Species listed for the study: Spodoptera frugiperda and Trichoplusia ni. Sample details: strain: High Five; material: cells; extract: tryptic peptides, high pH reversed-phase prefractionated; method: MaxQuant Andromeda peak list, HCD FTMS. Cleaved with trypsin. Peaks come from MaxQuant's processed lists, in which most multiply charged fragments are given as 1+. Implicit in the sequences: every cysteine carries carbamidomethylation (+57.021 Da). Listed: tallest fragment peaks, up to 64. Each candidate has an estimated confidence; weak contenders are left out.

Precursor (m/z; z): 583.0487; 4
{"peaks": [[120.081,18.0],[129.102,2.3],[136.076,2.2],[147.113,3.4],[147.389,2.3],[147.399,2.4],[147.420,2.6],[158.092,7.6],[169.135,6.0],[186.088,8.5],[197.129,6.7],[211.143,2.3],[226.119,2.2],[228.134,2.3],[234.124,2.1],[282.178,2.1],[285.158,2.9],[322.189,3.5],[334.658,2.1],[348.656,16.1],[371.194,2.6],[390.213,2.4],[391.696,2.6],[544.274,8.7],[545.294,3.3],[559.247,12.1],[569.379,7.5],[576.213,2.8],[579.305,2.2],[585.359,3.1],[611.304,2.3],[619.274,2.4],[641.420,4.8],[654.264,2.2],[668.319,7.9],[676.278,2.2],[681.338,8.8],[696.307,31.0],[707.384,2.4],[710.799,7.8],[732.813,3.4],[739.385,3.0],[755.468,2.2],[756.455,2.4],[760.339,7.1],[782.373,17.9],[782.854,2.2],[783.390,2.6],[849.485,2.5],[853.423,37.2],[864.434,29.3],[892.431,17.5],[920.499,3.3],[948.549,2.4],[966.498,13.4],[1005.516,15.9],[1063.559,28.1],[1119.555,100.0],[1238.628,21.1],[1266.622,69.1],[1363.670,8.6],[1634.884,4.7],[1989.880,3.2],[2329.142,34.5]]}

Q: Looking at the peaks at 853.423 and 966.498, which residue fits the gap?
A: The spacing of 113.075 matches leucine or isoleucine (L/I), whose residue mass is 113.084.

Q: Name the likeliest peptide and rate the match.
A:
1. RGSEEHPVINFPLATHFSYK - 99%

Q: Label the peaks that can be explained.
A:
120.081  immonium F
129.102  y1-18
136.076  immonium Y
147.113  y1
169.135  internal-PV-28
197.129  internal-PV
211.143  internal-PL
228.134  internal-IN
348.656  b6^2
391.696  y6^2
544.274  y4
545.294  y14^3
559.247  b5
681.338  y5
696.307  b6
782.373  y6
853.423  y7
864.434  a8
892.431  b8
966.498  y8
1005.516  b9
1063.559  y9
1119.555  b10
1238.628  a11
1266.622  b11
1363.670  b12

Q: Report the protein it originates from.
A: Single-stranded DNA-binding protein, mitochondrial (LOC113508427, A0A7E5X262, Trichoplusia ni), residues 52 to 71.

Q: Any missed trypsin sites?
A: Yes, 1: after R1.

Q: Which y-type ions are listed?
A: y1, y4, y5, y6, y7, y8, y9 and y14.